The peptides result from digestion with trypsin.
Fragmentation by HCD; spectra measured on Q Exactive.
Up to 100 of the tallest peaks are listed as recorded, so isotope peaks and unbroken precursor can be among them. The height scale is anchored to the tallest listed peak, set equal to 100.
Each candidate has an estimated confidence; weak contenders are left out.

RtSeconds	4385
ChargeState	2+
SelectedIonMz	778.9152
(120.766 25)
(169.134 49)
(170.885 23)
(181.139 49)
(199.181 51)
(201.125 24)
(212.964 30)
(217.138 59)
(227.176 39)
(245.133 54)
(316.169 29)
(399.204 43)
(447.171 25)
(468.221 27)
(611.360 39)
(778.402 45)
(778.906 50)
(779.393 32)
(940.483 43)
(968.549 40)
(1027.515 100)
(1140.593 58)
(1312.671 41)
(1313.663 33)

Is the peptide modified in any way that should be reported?
Yes. To be listed: a heavy SILAC label on R14.

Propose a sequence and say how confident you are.
LMATLSNTNPSFVR[Label:13C(6)]
Reliability: 0.99

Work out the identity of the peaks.
* 181.139 = y1
* 217.138 = a2
* 245.133 = b2
* 316.169 = b3
* 399.204 = b4-18
* 611.360 = y5
* 778.906 = parent^2
* 940.483 = y8
* 1027.515 = y9
* 1140.593 = y10
* 1312.671 = y12

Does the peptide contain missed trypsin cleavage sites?
No, none.